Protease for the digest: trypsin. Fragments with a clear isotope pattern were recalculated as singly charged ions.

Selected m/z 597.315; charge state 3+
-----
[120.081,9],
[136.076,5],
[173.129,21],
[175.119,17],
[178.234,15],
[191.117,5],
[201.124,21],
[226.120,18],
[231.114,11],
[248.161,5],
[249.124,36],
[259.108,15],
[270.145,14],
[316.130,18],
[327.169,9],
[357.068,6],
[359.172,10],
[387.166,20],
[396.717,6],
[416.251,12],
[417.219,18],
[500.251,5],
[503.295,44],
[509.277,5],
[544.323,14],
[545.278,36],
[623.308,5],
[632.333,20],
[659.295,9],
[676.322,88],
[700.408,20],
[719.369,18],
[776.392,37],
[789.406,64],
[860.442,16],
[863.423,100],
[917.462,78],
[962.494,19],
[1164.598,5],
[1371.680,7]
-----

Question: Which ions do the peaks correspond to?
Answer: y1 +R (175.119), y5 (503.295), y6 +E (632.333), y7 +S (719.369), y8 +G (776.392), y9 +S (863.423), y10 +V (962.494), y12 +TT (1164.598), b2 +VT (201.124), y14-H2O (1371.680), b3-H2O (270.145), a2 (173.129), internal PQT (327.169)

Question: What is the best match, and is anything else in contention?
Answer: VTSLPQTTVSGSEGASIR (99%)

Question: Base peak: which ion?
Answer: Ion: y9. m/z: 863.423. Corresponds to the last 9 residues (SGSEGASIR), charge 1+.

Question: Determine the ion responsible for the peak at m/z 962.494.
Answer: The m/z 962.494 peak is y10, meaning the last 10 residues (VSGSEGASIR), charge 1+.

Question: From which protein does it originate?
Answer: Ubiquitin conjugation factor E4 B (LOC113507644, A0A7E5X0Y2, Trichoplusia ni), residues 139 to 156.